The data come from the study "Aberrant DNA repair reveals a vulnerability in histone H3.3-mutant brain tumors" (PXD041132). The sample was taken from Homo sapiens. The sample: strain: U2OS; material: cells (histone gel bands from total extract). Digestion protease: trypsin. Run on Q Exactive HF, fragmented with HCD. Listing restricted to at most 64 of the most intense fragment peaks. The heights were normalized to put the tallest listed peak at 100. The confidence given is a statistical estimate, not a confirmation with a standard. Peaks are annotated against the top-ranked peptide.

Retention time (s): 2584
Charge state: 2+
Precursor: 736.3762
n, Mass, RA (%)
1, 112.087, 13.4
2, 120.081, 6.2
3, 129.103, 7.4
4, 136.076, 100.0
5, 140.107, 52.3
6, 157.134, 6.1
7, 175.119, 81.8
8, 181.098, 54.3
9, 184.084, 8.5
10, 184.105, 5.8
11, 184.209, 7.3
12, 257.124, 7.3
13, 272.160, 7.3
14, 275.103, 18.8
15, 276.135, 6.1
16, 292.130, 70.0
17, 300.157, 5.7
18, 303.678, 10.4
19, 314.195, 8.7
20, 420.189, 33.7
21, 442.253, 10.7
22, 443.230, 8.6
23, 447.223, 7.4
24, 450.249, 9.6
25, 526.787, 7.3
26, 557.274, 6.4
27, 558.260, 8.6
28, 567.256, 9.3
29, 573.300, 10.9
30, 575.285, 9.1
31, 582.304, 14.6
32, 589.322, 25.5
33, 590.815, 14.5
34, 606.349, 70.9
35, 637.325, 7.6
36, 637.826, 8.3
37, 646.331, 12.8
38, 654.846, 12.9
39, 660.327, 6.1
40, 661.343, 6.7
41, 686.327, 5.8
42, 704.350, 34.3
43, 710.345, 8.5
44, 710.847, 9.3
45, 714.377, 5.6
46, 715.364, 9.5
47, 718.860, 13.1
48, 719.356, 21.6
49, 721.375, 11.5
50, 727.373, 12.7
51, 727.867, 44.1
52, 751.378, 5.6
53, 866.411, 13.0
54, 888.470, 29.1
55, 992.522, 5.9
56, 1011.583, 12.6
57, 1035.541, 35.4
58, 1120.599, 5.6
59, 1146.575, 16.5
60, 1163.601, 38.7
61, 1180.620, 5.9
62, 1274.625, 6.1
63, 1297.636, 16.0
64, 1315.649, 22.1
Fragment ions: {"imm. Y": 136.076, "y1": 175.119, "y4": 606.349, "b2": 292.130, "prec-NH3^2+": 727.867, "y8-NH3": 1163.601, "y7-NH3": 1035.541, "y5-NH3": 704.350, "b3": 420.189, "y6-NH3": 888.470, "y4-NH3": 589.322, "b2-NH3": 275.103, "b9": 1297.636, "y8-NH3^2+": 582.304, "y8^2+": 590.815, "imm. R-NH3": 112.087, "b6": 866.411, "y9^2+": 654.846, "y9-NH3^2+": 646.331, "prec-H2O^2+": 727.373, "y5": 721.375, "y3-NH3": 442.253, "b4": 567.256, "internal QFK[+56.0262]D": 575.285, "y2-NH3": 314.195, "internal FK[+56.0262]D": 447.223, "internal QQ": 257.124, "internal K[+56.0262]D-CO": 272.160, "y7^2+": 526.787, "imm. F": 120.081, "internal QF": 276.135, "y8": 1180.620, "internal K[+56.0262]D": 300.157, "b5": 751.378}
Best candidate: YQQFK[+56.0262]DFQRR, very likely
Mods: propionylation on K5
Molecular formula: C67H98N20O18
Monoisotopic mass: 1470.7368 Da
Share of listed intensity explained: 69%
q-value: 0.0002
Precursor neutral mass: 1470.738 Da
Order not shown by the fragments: F7-R9